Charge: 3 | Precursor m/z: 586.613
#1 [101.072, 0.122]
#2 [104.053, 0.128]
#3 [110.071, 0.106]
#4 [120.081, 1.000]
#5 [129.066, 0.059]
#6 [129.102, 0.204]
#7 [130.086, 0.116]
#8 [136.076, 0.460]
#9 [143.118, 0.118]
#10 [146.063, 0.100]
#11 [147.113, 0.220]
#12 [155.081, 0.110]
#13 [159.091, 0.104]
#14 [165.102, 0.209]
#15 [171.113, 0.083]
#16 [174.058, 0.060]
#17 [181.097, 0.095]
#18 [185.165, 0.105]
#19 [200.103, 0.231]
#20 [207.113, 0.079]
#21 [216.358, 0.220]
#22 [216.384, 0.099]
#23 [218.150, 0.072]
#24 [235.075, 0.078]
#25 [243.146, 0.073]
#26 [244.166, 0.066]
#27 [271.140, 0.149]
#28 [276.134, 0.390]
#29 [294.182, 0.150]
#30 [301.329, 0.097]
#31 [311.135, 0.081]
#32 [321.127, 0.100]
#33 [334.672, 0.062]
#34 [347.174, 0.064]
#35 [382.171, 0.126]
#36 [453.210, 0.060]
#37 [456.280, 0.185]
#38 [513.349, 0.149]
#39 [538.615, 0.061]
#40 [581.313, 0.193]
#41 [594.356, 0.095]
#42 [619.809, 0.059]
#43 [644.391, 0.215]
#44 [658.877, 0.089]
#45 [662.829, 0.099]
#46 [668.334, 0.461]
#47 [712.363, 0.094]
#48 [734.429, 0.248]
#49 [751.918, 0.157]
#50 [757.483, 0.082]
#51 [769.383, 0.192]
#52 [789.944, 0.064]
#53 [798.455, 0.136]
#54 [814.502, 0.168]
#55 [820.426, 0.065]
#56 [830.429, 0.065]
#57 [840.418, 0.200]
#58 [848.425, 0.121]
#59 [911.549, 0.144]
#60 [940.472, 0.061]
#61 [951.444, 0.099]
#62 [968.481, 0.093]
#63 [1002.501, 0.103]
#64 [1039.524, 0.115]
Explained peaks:
y1 +K 147.11
y2 +A 218.15
y6 668.33
y6++ 334.67
y7 +T 769.38
y8 +A 840.42
y9 +Q 968.48
y10 +A 1039.52
y13++ +AGA 619.81
b1 +(ac)-M 174.06
b2 +F 321.13
y1-H2O 129.10
y1-NH3 130.09
y9-NH3 951.44
a1 146.06
int(AAG) 200.10
int(QAA) 271.14
int(FQA) 347.17
imm(Q) 101.07
imm(M) 104.05
imm(H) 110.07
imm(F) 120.08
Best hit: (ac)-MFQAAGAAQATPSHEAK
Assignment confidence: almost certain, 99%
Modified residues: acetylation on the N-terminus; Molecular formula: C75H116N22O25S; Calculated monoisotopic mass: 1756.8203 Da; Matched intensity: 42%; Bonds covered: 10 of 16; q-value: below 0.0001; From protein: LIM domain-containing protein 2 (Limd2, Q8BGB5); Location: 1-17; Neutral mass: 1756.817 Da; Order taken from the database: Q3-A4, A5-A7, P12-E15
Further peaks fit a co-eluting peptide: YQDRLATPGLMIRPK (3+), giving y2 244.17, y4 513.35, y5 644.39, y7 814.50, b7 848.43, y8 911.55, b9 1002.50

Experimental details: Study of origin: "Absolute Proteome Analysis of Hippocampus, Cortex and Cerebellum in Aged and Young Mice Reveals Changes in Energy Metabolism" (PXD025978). Taxon: Mus musculus. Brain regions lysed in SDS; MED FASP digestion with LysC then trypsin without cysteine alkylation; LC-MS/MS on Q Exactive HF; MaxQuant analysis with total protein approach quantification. Recorded for this sample: strain: C57BL/10J; extract: SDS lysate, MED FASP LysC and trypsin digest. Proteins were proteolysed with trypsin. Tandem mass spectra were obtained on Q Exactive HF by means of HCD fragmentation.